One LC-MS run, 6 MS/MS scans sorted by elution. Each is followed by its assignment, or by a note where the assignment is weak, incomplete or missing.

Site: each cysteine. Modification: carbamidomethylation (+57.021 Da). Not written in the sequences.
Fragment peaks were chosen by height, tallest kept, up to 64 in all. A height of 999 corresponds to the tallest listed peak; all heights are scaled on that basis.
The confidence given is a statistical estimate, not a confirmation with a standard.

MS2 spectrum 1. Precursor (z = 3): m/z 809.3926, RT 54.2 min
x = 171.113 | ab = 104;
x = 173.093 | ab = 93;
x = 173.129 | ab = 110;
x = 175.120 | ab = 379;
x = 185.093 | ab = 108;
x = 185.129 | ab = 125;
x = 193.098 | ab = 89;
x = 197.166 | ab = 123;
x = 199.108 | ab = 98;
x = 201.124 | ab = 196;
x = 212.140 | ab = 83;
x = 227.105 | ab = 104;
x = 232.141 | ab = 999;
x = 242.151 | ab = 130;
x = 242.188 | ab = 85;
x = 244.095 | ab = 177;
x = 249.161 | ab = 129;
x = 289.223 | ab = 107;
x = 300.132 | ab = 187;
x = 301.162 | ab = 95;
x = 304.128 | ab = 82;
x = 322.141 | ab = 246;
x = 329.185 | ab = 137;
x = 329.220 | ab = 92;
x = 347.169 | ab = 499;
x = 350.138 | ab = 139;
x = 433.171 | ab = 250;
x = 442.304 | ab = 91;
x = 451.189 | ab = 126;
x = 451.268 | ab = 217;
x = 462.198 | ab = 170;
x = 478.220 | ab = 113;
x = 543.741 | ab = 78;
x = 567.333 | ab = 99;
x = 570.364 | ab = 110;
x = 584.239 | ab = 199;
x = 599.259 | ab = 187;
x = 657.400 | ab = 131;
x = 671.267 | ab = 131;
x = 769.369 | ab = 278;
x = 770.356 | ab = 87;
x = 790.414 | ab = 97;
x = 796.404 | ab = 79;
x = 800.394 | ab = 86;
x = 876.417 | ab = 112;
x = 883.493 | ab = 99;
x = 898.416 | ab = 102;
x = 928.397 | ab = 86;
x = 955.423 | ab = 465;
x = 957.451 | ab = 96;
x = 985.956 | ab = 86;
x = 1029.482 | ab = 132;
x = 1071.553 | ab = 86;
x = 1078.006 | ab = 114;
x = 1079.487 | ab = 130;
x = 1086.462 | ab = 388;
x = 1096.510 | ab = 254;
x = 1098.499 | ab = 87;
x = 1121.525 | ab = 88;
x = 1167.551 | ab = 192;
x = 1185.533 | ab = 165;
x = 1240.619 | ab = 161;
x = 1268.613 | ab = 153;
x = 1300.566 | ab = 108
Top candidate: KISIQSPENQDVMGEGLHDN[Deamidated]GR via the M+1 peak - 65%
Matched peaks:
GL internal 171.113
IS-CO internal 173.129
y1+ 175.120
SP internal 185.093
PE-CO internal 199.108
IS internal 201.124
PE internal 227.105
y2+ 232.141
IQ internal 242.151
b2+ 242.188
EN internal 244.095
y5++ 300.132
SIQ internal 329.185
b3+ 329.220
y3+ 347.169
b4+ 442.304
y4+ 462.198
y9++ 478.220
y10++ 543.741
b5+ 570.364
PENQD internal 584.239
y5+ 599.259
b6+ 657.400
y7+ 769.369
b8+ 883.493
y8+ 898.416
y17++ 928.397
y9+ 955.423
y10+ 1086.462
y11+ 1185.533
b11+ 1240.619
y12+ 1300.566

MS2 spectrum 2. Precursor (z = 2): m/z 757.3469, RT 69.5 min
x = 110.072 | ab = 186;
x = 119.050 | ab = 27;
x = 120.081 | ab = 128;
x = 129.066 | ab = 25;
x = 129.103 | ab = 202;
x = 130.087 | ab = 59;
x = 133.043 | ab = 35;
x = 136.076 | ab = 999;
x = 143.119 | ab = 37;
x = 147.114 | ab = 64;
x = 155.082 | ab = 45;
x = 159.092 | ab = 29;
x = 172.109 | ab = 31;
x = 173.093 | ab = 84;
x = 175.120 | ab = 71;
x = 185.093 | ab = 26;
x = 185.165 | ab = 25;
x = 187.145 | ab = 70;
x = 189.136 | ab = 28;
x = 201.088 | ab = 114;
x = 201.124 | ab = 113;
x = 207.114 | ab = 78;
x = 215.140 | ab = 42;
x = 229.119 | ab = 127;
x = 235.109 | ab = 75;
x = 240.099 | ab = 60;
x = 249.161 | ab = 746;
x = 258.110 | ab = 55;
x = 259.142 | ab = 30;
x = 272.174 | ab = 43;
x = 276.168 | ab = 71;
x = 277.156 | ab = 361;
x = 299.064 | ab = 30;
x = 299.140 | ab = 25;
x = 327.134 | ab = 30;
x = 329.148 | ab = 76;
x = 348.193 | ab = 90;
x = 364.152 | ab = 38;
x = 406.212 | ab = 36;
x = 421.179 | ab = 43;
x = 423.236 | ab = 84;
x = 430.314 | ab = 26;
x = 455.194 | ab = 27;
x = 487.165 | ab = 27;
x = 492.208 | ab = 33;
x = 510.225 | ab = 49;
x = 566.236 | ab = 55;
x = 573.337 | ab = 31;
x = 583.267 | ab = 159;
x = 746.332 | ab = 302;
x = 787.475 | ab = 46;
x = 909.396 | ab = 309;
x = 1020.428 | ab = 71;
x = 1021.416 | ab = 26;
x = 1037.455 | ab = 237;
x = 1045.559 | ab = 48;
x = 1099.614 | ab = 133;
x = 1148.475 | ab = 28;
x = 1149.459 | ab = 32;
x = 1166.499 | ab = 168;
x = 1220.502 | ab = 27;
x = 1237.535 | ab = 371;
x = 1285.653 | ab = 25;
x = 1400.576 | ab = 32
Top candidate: LYAEQYYCFSR[Methyl] - 90%
Matched peaks:
immonium F 120.081
immonium C(cam) 133.043
immonium Y 136.076
y1-NH3+ 172.109
AE-CO internal 173.093
y1+ 189.136
AE internal 201.088
YA-CO internal 207.114
YA internal 235.109
EQ-H2O internal 240.099
a2+ 249.161
EQ internal 258.110
b2-H2O+ 259.142
y2+ 276.168
b2+ 277.156
YY-CO internal 299.140
YY internal 327.134
AEQ internal 329.148
b3+ 348.193
YAE internal 364.152
y3-NH3+ 406.212
y3+ 423.236
QYY internal 455.194
YYC internal 487.165
YAEQ internal 492.208
y7-H2O++ 510.225
y4-NH3+ 566.236
y4+ 583.267
y5+ 746.332
y6+ 909.396
y7-NH3+ 1020.428
y7+ 1037.455
y8+ 1166.499
b9-H2O+ 1220.502
y9+ 1237.535

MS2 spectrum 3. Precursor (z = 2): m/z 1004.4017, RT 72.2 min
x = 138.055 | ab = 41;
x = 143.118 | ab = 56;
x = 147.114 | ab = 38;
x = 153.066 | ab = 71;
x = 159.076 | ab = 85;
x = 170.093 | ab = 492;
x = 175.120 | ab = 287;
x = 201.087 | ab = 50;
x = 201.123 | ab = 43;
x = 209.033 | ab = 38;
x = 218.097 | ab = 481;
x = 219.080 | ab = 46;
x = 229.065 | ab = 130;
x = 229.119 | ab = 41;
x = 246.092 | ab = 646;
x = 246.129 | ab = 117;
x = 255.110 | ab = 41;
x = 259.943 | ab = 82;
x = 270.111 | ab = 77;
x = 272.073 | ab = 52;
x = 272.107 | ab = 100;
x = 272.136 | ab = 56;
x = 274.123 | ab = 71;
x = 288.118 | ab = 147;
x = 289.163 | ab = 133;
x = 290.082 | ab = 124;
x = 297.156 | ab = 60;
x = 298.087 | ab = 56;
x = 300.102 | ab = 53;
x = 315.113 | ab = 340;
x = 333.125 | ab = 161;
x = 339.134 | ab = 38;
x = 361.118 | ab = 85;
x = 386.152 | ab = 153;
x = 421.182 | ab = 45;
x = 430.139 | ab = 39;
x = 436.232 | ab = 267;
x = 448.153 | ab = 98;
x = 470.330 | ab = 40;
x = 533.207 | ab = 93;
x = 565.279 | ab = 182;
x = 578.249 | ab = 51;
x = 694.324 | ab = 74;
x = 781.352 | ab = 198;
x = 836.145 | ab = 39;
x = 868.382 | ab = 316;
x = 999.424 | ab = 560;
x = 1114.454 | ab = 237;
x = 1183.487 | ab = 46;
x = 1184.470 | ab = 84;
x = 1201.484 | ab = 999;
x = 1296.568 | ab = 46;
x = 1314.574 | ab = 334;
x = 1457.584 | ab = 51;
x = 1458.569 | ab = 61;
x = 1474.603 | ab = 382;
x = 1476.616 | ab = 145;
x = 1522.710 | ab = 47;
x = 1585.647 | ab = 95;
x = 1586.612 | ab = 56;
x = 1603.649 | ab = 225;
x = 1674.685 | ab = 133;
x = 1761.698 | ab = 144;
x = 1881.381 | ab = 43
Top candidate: NMSAECISDMSSEEFNR via the M+1 peak - 99%
Matched peaks:
SA internal 159.076
y1+ 175.120
AE internal 201.087
IS internal 201.123
a2+ 218.097
MS internal 219.080
b2-NH3+ 229.065
b2+ 246.092
CI-CO internal 246.129
SAE-H2O internal 270.111
EC-H2O internal 272.073
y2-NH3+ 272.136
CI internal 274.123
SAE internal 288.118
y2+ 289.163
EC internal 290.082
b3-H2O+ 315.113
b3+ 333.125
AEC internal 361.118
b4-H2O+ 386.152
y3+ 436.232
SAEC internal 448.153
b5+ 533.207
y4+ 565.279
y5+ 694.324
y6+ 781.352
y7+ 868.382
y8+ 999.424
y9+ 1114.454
y10-H2O+ 1183.487
y10-NH3+ 1184.470
y10+ 1201.484
y11-H2O+ 1296.568
y11+ 1314.574
y12-NH3+ 1457.584
y12+ 1474.603
y13-H2O+ 1585.647
y13-NH3+ 1586.612
y13+ 1603.649
y14+ 1674.685
y15+ 1761.698

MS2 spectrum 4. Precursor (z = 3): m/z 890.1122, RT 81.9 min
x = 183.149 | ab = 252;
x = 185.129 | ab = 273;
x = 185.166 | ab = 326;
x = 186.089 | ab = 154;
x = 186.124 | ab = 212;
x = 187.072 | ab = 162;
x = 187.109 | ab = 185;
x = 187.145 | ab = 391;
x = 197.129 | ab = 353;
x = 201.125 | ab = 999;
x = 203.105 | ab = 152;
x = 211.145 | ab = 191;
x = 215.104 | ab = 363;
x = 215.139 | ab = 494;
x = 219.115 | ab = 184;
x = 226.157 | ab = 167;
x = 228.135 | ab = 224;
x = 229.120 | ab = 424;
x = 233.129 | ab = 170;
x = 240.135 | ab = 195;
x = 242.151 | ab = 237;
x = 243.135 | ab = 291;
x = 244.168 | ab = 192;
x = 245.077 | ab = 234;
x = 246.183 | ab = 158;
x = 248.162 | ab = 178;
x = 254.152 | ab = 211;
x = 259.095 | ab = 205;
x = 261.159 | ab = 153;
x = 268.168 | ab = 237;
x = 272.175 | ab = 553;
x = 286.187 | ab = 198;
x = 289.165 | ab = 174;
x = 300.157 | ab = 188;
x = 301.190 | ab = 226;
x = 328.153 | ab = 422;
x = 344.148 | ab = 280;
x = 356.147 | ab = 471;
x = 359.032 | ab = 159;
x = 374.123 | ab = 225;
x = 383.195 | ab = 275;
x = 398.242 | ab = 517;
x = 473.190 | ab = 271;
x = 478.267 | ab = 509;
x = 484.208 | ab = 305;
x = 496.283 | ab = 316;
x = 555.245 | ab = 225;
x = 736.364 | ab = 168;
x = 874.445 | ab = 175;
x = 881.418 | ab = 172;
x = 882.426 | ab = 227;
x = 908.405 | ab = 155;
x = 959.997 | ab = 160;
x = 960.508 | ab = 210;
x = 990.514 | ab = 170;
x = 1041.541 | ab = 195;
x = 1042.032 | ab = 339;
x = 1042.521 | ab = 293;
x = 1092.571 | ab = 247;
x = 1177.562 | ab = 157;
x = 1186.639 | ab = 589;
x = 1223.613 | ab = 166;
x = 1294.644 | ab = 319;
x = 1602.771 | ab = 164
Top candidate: VDEEIYATIDKEDRPNFSDLAVK via the M+1 peak - 70%; VDEEIYATIDKEDRPN[Deamidated]FSDLAVK - 15%
Either deamidation, or the instrument picked a heavier isotope.
Matched peaks (best match):
a2+ 187.109
b2+ 215.104
y2+ 246.183
b3+ 344.148
b4+ 473.190
y17++ 959.997
y18++ 1041.541

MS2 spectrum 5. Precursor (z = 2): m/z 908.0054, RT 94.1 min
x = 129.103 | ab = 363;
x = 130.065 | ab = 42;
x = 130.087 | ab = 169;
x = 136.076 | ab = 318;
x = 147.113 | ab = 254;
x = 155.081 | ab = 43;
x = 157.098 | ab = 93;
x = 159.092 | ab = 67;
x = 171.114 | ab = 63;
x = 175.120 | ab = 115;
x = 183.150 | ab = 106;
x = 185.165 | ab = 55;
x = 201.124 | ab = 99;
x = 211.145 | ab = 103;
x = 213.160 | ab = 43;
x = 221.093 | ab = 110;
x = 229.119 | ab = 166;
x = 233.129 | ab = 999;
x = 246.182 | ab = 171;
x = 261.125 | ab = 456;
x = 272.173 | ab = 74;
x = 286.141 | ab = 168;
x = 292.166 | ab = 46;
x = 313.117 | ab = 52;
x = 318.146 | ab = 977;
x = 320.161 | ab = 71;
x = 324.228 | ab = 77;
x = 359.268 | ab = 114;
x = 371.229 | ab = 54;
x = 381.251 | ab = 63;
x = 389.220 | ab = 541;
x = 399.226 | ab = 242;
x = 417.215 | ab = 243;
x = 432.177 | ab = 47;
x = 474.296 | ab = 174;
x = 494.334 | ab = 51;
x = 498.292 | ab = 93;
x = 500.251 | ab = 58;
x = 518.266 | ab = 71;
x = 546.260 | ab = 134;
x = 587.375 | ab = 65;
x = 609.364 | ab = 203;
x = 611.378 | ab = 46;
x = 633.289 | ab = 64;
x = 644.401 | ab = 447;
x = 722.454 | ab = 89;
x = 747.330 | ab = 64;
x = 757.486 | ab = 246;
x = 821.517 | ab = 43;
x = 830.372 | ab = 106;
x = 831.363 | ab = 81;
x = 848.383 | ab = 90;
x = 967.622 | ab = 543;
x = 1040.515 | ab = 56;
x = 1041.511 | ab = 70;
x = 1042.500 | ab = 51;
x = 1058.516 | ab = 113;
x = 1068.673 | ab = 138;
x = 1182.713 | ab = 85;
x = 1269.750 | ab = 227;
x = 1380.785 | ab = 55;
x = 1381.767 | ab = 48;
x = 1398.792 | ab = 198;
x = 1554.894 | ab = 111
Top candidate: PYGVESNTPIIGLDLVK - 99%
Matched peaks:
y1-H2O+ 129.103
y1-NH3+ 130.087
immonium Y 136.076
y1+ 147.113
GV internal 157.098
IG internal 171.114
PI-CO internal 183.150
LV-CO internal 185.165
VE-CO internal 201.124
PI internal 211.145
LV internal 213.160
YG internal 221.093
VE internal 229.119
a2+ 233.129
y2+ 246.182
b2+ 261.125
GVE internal 286.141
b3+ 318.146
YGV internal 320.161
PII internal 324.228
y3+ 359.268
PIIG internal 381.251
a4+ 389.220
IGLD internal 399.226
b4+ 417.215
ESNT internal 432.177
y4+ 474.296
PIIGL internal 494.334
a5+ 518.266
b5+ 546.260
y5+ 587.375
PIIGLD internal 609.364
b6+ 633.289
y6+ 644.401
b7+ 747.330
y7+ 757.486
b8-H2O+ 830.372
b8-NH3+ 831.363
b8+ 848.383
y9+ 967.622
b10-H2O+ 1040.515
b10-H2O+ 13C 1041.511
b10+ 1058.516
y10+ 1068.673
y11+ 1182.713
y12+ 1269.750
y13-H2O+ 1380.785
y13-NH3+ 1381.767
y13+ 1398.792
y15+ 1554.894

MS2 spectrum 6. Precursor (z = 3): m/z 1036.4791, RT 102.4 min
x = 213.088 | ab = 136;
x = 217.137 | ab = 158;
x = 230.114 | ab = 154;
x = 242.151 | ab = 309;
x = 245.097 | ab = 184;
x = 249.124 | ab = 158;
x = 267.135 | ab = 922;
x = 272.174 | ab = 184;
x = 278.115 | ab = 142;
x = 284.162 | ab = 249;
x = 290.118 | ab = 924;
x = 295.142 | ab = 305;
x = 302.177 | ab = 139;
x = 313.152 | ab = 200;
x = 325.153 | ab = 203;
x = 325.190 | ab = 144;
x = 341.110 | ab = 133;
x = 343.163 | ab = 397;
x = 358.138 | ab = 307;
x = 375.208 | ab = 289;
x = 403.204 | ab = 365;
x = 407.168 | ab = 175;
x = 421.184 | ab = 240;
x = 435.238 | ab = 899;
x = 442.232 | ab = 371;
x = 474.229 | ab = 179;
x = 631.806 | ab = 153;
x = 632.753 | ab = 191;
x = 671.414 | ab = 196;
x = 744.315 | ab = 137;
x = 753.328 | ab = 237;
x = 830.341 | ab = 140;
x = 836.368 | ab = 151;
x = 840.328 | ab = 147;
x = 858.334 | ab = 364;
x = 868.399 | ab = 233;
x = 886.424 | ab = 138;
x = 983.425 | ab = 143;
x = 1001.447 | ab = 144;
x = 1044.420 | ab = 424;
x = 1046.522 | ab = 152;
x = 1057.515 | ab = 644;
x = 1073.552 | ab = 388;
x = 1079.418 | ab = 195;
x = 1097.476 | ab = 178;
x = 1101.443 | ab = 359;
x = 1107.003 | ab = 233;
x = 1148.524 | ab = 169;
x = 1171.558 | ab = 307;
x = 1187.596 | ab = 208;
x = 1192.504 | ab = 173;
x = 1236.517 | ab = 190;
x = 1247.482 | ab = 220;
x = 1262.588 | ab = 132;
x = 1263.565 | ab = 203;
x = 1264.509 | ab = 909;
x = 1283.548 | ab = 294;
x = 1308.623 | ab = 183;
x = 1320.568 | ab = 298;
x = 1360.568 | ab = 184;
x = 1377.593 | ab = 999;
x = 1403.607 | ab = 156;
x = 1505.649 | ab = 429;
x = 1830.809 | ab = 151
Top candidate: HTVHSQWAVTDWNFIWNN[Deamidated]NFGDPYR via the M+2 peak - 55%
Matched peaks:
y5-H2O++ 295.142
y3+ 435.238
b8++ 474.229
b11++ 631.806
y7+ 868.399
y8+ 983.425
b9+ 1046.522
y9+ 1097.476
y18-NH3++ 1107.003
b11+ 1262.588
y20-H2O++ 1263.565
y10+ 1283.548

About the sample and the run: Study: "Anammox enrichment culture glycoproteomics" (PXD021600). Species in the dataset: Candidatus Kuenenia stuttgartensis and Candidatus Brocadia sapporoensis. Experimental condition: material: enrichment culture biomass. Digestion protease: trypsin. Tandem mass spectra were obtained on Q Exactive by means of HCD fragmentation.